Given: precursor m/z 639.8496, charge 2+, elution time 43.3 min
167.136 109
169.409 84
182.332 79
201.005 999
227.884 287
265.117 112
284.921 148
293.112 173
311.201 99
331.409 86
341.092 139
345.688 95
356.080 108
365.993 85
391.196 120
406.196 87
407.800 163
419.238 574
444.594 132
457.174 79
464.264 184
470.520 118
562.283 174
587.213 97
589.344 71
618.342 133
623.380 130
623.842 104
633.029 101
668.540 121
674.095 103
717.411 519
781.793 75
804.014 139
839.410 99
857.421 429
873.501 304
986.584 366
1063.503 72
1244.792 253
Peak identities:
- a2, 265.117
- b2, 293.112
- b3, 406.196
- b5, 562.283
- y6, 618.342
- y7, 717.411
- y9, 873.501
- y10, 986.584
What it could be:
1) YQ[Deamidated]LGVVTAEGIK, probability 0.70
Measured neutral mass: 1277.685 Da

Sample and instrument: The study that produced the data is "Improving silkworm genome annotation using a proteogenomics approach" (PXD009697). The material is from Bombyx mori. The enzyme used for digestion was trypsin. The peptides were measured on LTQ Orbitrap.